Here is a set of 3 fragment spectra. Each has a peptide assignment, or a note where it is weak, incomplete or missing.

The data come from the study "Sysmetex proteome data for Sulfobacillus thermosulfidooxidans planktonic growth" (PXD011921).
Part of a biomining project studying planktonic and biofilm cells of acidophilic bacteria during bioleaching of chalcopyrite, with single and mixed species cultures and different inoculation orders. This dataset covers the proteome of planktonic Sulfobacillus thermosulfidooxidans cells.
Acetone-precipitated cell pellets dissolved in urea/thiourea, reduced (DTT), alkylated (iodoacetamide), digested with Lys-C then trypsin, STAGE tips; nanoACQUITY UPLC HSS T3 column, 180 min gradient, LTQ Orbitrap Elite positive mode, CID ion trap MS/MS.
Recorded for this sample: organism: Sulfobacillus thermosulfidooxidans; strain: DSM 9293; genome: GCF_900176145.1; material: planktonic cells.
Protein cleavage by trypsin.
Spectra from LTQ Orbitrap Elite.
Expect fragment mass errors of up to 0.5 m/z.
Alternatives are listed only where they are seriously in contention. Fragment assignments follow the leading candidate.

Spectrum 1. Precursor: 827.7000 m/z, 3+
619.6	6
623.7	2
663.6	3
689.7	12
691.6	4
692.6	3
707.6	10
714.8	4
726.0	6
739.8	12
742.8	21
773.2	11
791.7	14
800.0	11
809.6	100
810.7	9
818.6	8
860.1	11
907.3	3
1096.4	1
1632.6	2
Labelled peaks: none made
Putative peptide: no confident match
Neutral mass: 2480.078 Da

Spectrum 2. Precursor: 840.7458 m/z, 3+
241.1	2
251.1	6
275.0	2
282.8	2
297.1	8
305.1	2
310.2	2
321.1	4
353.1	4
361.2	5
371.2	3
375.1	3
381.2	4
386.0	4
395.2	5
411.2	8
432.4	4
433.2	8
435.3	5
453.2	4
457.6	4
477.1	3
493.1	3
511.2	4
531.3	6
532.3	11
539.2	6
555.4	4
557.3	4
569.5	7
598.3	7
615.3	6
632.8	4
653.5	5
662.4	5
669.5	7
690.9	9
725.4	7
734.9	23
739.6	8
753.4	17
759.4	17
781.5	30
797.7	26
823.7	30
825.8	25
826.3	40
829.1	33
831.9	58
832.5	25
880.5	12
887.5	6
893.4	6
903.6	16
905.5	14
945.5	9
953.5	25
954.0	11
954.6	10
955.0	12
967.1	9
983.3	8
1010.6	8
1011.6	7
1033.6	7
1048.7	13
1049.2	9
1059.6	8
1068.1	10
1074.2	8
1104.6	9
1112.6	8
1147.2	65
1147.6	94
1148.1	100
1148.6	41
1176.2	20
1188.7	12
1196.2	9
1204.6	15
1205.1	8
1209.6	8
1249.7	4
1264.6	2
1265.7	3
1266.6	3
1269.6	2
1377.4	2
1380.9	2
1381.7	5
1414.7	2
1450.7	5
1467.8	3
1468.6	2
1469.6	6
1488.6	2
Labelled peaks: none made
Putative peptide: unknown
Neutral mass: 2519.216 Da

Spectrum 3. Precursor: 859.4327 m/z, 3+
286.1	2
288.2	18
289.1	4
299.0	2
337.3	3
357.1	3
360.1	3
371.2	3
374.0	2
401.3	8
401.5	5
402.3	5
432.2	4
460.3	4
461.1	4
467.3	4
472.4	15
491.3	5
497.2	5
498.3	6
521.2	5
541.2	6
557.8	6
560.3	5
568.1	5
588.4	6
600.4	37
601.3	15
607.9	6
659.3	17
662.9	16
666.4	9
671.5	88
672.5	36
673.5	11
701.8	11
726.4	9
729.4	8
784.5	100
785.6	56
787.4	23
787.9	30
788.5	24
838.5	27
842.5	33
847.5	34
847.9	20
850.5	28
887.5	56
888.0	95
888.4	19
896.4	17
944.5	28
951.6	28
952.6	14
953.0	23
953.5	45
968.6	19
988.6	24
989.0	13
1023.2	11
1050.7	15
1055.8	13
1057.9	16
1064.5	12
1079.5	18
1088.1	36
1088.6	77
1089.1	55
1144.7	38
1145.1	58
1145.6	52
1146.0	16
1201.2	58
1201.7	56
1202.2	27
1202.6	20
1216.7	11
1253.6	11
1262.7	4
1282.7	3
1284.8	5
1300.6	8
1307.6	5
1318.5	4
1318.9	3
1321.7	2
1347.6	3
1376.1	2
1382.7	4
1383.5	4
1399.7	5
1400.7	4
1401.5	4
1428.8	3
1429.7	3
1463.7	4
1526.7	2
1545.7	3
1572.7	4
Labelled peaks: 288.2 [y_2 +LR] | 401.3 [y_3 +I] | 1300.6 [y_11] | 729.4 [y_12++ +R] | 944.5 [y_16++] | 286.1 [b_2 +VW] | 1088.6 [b_19++] | 726.4 [b_19+++] | 1145.1 [b_20++ +I] | 1201.7 [b_21++ +L] | 968.6 [y_8-H2O] | 1282.7 [y_11-H2O] | 1572.7 [b_14-H2O] | 1079.5 [b_19-H2O++]
Putative peptide: VWTESSSDDLRNVTWRGADILR [very likely]
Modifications: none
Formula: C111H174N34O37
Calculated mass: 2575.2779 Da
Intensity explained: 17%
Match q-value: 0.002
Neutral mass: 2575.276 Da